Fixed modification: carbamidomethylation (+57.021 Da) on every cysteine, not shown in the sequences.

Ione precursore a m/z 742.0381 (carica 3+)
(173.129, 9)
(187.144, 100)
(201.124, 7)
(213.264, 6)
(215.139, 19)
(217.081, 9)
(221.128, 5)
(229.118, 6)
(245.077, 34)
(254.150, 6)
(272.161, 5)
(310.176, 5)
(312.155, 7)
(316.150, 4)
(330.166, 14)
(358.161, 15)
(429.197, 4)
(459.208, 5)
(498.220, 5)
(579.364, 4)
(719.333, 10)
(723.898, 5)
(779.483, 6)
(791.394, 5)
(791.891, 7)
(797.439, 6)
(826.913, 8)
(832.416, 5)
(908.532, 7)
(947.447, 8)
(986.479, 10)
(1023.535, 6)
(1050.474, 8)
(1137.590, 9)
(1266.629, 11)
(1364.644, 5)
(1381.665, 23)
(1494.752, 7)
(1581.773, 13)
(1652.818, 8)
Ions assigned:
y2	310.176
y4	579.364
y6	779.483
y7	908.532
y8	1023.535
y9	1137.590
y10	1266.629
y11	1381.665
y12	1494.752
y13	1581.773
y13++	791.394
y14	1652.818
y14++	826.913
b2	215.139
b3	330.166
b4	459.208
y11-NH3	1364.644
b3-H2O	312.155
a2	187.144
internal SI-CO	173.129
internal SI	201.124
internal ES	217.081
internal ID	229.118
internal DE	245.077
internal IAS-H2O	254.150
internal IAS	272.161
internal SID	316.150
internal IDE	358.161
internal DEIA	429.197
y13++ 13C	791.891
Proposed peptides: {"TIDEIASIDENDESLRLYK": "99%"}
Chemical formula: C95H154N24O37
Calculated monoisotopic mass: 2223.0907 Da
Bonds covered: 14 of 18
Species: Dreissena polymorpha
Measured neutral mass: 2223.092 Da

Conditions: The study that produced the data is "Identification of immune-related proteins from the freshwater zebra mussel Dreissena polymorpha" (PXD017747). Sample source (organism): Dreissena polymorpha. The protease here was trypsin. The mass spectrometer was Q Exactive HF.